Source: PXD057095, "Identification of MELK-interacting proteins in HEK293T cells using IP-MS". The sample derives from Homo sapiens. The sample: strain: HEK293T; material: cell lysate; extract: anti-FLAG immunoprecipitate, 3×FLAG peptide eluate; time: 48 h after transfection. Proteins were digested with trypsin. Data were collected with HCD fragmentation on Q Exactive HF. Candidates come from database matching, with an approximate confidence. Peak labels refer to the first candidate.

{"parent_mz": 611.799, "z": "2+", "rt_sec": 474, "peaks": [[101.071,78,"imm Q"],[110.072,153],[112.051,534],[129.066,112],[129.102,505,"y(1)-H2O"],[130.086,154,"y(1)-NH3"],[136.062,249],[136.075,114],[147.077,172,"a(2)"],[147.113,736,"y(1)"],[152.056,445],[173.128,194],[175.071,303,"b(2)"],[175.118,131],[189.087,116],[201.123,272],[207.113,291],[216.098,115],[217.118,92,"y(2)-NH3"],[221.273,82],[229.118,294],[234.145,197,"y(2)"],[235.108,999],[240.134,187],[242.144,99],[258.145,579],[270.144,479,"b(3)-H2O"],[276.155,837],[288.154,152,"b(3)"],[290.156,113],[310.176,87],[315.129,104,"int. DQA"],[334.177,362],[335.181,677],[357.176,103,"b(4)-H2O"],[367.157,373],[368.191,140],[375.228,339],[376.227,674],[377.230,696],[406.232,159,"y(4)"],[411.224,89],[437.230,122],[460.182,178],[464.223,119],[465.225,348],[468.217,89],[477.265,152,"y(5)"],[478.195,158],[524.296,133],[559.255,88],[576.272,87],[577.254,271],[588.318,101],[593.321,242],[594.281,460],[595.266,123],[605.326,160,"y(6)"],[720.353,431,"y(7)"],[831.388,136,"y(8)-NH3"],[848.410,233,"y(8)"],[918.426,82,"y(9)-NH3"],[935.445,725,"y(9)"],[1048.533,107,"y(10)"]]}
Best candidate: SSLSQDQAATSK
Probability: 99%
Mods: none
Molecular formula: C48H83N15O22
Calculated mass: 1221.5837 Da
Explained intensity: 31%
Bond coverage: 9 of 11
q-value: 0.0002
Protein: LIM domain only protein 7 (LMO7, Q8WWI1)
Protein positions: 994-1005